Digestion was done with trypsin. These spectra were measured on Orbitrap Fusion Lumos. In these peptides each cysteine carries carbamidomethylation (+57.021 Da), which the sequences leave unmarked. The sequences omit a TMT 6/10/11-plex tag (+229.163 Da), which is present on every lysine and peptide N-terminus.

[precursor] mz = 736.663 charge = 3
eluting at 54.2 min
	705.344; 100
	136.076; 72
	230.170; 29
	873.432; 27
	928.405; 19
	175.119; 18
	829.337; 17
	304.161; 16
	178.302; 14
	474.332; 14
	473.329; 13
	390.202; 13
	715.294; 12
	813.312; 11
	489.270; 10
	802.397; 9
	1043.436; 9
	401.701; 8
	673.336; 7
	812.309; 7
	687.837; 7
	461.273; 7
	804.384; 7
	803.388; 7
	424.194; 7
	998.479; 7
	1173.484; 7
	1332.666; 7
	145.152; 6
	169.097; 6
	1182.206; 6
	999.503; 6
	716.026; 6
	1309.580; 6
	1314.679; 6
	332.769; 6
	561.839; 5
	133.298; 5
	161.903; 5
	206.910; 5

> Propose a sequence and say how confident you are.
CVTDPAYEDVNNCHER (99%)

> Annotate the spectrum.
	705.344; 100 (b_4)
	136.076; 72 (immonium Y)
	230.170; 29 (whole tag)
	873.432; 27 (b_6)
	928.405; 19 (y_7)
	175.119; 18 (y_1)
	829.337; 17 (y_6)
	304.161; 16 (y_2)
	178.302; 14 (?)
	474.332; 14 (?)
	473.329; 13 (?)
	390.202; 13 (b_1)
	715.294; 12 (y_5)
	813.312; 11 (?)
	489.270; 10 (b_2)
	802.397; 9 (b_5)
	1043.436; 9 (y_8)
	401.701; 8 (?)
	673.336; 7 (?)
	812.309; 7 (y_6-NH3)
	687.837; 7 (?)
	461.273; 7 (a_2)
	804.384; 7 (?)
	803.388; 7 (?)
	424.194; 7 (y_3-NH3)
	998.479; 7 (?)
	1173.484; 7 (?)
	1332.666; 7 (?)
	145.152; 6 (?)
	169.097; 6 (PA internal)
	1182.206; 6 (?)
	999.503; 6 (?)
	716.026; 6 (?)
	1309.580; 6 (?)
	1314.679; 6 (?)
	332.769; 6 (?)
	561.839; 5 (?)
	133.298; 5 (?)
	161.903; 5 (?)
	206.910; 5 (?)